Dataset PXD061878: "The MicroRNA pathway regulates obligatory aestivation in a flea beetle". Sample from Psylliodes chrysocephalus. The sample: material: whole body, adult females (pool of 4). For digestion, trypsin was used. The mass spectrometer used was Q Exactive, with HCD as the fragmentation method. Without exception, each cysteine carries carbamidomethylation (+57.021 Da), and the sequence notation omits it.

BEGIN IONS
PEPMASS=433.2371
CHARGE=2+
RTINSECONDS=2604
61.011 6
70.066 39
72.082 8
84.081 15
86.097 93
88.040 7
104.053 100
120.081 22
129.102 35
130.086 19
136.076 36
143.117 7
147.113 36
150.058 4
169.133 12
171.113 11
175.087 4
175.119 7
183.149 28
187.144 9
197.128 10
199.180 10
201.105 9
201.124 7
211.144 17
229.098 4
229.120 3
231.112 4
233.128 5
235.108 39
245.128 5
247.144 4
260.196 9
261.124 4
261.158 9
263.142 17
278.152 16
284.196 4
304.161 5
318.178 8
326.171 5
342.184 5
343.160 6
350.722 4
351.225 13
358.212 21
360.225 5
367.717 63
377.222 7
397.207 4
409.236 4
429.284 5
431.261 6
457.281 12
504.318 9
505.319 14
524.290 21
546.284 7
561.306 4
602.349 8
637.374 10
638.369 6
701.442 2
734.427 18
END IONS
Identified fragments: y1+ +K = 147.113 | y2+ +M = 278.152 | y3+ +V = 377.222 | y4+ +F = 524.290 | y5+ +I = 637.374 | y6+ +P = 734.427 | y6++ = 367.717 | b2+ +MP = 229.098 | b3+ +I = 342.184 | y1-H2O+ = 129.102 | y1-NH3+ = 130.086 | y2-NH3+ = 261.124 | a2+ = 201.105 | int. PI-CO = 183.149 | int. PI = 211.144 | int. FV = 247.144 | int. IF = 261.158 | int. PIF = 358.212 | int. PIFV = 457.281 | immonium P = 70.066 | immonium V = 72.082 | immonium K-NH3 = 84.081 | immonium L/I = 86.097 | immonium M = 104.053 | immonium F = 120.081
Plausible peptides:
- MPIFVMK (prob. 99%)
Formula: C41H68N8O8S2
Calculated mass: 864.4602 Da
Share of listed intensity explained: 65%
From protein: AB hydrolase-1 domain-containing protein (PSYICH_LOCUS15651, A0A9P0D7Y3)
Residues: 256-262
Taxon: Psylliodes chrysocephalus
Measured neutral mass: 864.460 Da